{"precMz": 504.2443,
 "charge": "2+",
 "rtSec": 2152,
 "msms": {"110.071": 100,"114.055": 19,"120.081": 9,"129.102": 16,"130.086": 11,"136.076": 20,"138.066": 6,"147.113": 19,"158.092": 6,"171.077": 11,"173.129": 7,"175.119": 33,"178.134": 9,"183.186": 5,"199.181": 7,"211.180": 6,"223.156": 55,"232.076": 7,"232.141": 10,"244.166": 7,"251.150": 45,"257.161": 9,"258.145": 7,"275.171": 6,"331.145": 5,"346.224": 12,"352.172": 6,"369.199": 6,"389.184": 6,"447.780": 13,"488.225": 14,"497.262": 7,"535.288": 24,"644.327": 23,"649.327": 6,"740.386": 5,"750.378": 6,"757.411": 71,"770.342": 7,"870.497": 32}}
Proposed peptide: (ac)-AGSTNPYQK (99%)
Elemental formula: C43H66N12O16
Monoisotopic mass: 1006.4720 Da
Error: +2.1 ppm
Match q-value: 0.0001
Protein: Cytoplasmic aconitate hydratase (A0A8R1WGX6)
Protein's organism: Bombyx mori
Precursor neutral mass: 1006.474 Da
Residues whose order the peaks leave open: P6-Y7
Fragment matches: {"147.113": "y1", "275.171": "y2", "535.288": "y4", "649.327": "y5", "750.378": "y6", "114.055": "b1", "171.077": "b2", "129.102": "y1-H2O", "130.086": "y1-NH3", "257.161": "y2-H2O", "258.145": "y2-NH3", "136.076": "Y immonium"}
Further peaks fit a co-eluting peptide: HLLFQHGR, charge 2, m/z 504.28; its peaks: y1 175.119, y2 232.141, b2 251.150, y3 369.199, y4 497.262, y5 644.327, y6 757.411, y7 870.497

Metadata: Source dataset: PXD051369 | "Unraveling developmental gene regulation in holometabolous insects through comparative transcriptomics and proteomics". The sample was sourced from Bombyx mori. Sample conditions: material: whole animal; time: egg, freshly laid (white); stage: egg. Protease for the digest: trypsin. The spectra come from Orbitrap Exploris 480, and fragmentation was by HCD.